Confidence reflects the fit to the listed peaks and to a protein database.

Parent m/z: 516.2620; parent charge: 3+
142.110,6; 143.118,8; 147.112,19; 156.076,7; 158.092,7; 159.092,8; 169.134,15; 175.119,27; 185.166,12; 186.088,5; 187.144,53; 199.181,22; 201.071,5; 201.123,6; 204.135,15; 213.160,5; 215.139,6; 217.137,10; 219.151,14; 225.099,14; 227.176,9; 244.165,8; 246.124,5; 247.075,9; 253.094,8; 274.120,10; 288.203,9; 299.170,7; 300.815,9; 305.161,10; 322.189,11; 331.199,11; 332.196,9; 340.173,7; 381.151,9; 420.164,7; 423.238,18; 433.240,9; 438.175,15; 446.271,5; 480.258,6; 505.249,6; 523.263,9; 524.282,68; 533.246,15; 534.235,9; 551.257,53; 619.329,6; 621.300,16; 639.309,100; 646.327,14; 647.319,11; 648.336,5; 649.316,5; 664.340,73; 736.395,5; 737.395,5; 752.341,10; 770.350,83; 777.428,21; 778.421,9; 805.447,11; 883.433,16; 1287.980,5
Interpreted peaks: 175.119 [y1], 664.340 [y5], 777.428 [y6], 299.170 [b3], 639.309 [b6], 770.350 [b7], 883.433 [b8], 158.092 [y1-17], 646.327 [y5-18], 647.319 [y5-17], 621.300 [b6-18], 752.341 [b7-18]
First choice: QLGDPQMLM[+15.9949]KDVR
Reliability: 0.90
Modifications: oxidation on M9
Chemical formula: C64H111N19O21S2
Theoretical neutral mass: 1545.7643 Da
Precursor mass error: -0.1 ppm
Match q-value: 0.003
Precursor neutral mass: 1545.764 Da

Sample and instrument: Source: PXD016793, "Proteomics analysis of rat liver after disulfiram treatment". The sample was prepared from Rattus norvegicus. Sample conditions: strain: Sprague-Dawley; material: liver; treatment: none (standard diet alone); dose: 0 mg/kg body weight; medium: standard diet; time: 12 weeks. The proteins were cleaved with trypsin. The mass spectrometer used was Q Exactive, with HCD as the fragmentation method.